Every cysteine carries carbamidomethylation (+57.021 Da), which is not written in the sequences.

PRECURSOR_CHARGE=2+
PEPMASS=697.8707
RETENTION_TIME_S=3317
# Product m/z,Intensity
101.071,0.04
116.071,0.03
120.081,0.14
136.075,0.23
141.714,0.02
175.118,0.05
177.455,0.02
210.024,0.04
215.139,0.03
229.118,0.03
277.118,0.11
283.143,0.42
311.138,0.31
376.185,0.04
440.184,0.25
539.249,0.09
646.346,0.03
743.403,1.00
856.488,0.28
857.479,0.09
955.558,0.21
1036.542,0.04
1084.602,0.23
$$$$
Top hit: YFEVLPSAALER (prob. 99%)
Elemental formula: C65H99N15O19
Calculated mass: 1393.7242 Da
Precursor error: +1.9 ppm
Intensity explained: 92%
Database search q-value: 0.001
Species: Amycolatopsis mediterranei
Specificity: one end was not made by the enzyme
Interpreted peaks: y7 at 743.403 | a2 at 283.143 | b2 at 311.138 | y8 at 856.488 | b3 at 440.184 | y10 at 1084.602 | imm(Y) at 136.075 | y9 at 955.558 | imm(F) at 120.081 | FE internal at 277.118 | b4 at 539.249 | y1 at 175.118 | FEV internal at 376.185 | EV internal at 229.118 | y6 at 646.346

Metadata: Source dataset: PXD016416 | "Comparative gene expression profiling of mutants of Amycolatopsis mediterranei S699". The sample material stems from Amycolatopsis mediterranei S699. The sample: material: cells. Peptides were produced with trypsin as the protease. Instrument of acquisition: Q Exactive.